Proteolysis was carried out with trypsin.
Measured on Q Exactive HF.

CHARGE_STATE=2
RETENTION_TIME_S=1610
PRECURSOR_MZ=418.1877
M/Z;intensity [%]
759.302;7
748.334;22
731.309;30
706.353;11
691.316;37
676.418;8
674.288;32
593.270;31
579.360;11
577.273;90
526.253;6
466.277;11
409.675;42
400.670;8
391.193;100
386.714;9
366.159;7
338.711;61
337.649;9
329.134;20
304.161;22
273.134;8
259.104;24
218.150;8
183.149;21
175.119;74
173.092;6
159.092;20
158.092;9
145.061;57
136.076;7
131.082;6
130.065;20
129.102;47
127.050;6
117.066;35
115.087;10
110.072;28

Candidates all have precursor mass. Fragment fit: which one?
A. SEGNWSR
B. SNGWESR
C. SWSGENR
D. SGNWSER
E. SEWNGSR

Selected: D, SGNWSER.

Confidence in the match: almost certain, 99%
Interpreted peaks: {"117.066": "a2", "127.050": "b2-H2O", "145.061": "b2", "158.092": "y1-NH3", "159.092": "W immonium", "175.119": "y1", "259.104": "b3", "304.161": "y2", "337.649": "y5-NH3²⁺", "366.159": "y6-NH3²⁺", "391.193": "y3", "409.675": "p-NH3²⁺", "577.273": "y4", "674.288": "y5-NH3", "691.316": "y5", "731.309": "y6-NH3", "748.334": "y6"}